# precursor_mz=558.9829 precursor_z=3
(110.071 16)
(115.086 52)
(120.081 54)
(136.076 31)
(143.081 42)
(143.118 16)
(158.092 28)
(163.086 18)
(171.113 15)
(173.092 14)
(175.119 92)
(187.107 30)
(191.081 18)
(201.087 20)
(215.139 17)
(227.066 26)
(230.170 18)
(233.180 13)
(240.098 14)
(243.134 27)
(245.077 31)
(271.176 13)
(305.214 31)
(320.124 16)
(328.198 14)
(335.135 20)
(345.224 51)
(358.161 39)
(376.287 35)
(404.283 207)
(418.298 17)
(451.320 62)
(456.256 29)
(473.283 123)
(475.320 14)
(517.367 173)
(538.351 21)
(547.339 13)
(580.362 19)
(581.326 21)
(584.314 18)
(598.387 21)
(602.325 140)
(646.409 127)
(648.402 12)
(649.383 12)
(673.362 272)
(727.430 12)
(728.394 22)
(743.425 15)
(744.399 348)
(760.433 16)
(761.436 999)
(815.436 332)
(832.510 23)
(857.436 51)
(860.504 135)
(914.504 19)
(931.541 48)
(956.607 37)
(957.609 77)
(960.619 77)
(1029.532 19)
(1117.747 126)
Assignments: 175.119 is y1 +R, 345.224 is y3 +GL, 473.283 is y4 +Q, 602.325 is y5 +E, 673.362 is y6 +A, 744.399 is y7 +A, 815.436 is y8 +A, 914.504 is y9 +V, 1029.532 is y10 +D, 404.283 is b1 +[TMTpro]-V, 517.367 is b2 +L, 646.409 is b3 +E, 761.436 is b4 +D, 860.504 is b5 +V, 931.541 is b6 +A, 158.092 is y1-17, 271.176 is y2-17, 328.198 is y3-17, 456.256 is y4-17, 584.314 is y5-18, 743.425 is b4-18, 376.287 is a1, 832.510 is a5, 115.086 is int(AA-28), 143.081 is int(AA), 143.118 is int(VA-28), 171.113 is int(VA), 173.092 is int(AE-28), 201.087 is int(AE), 215.139 is int(LE-28), 227.066 is int(ED-18), 243.134 is int(LE), 245.077 is int(ED), 358.161 is int(LED), 305.214 is tag ion
Leading candidate: [TMTpro]-VLEDVAAAEQGLR (prob. 99%)
Elemental formula: C66[13C]7H124N18[15N]2O24 | Error: -0.2 ppm | Bonds covered: 11 of 12 | Protein: Death-associated protein kinase 3 (Dapk3, O88764) | Residues: 323-335 | Organism: Rattus norvegicus | Neutral mass: 1673.927 Da | Order not fixed by the main ion series: G11-L12

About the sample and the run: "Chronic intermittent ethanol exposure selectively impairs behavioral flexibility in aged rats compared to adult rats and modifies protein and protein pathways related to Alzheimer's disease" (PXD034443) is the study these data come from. Taxon: Rattus norvegicus. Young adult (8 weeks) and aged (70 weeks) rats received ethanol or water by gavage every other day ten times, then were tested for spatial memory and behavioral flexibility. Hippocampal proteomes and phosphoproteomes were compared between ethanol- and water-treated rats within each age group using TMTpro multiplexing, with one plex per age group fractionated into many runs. Experimental condition: material: hippocampus; time: aged (70 weeks old at start); tmt mix: ethanol gavage and water gavage rats; fraction: 17. Protease: trypsin. The mass spectrometer was Q Exactive HF.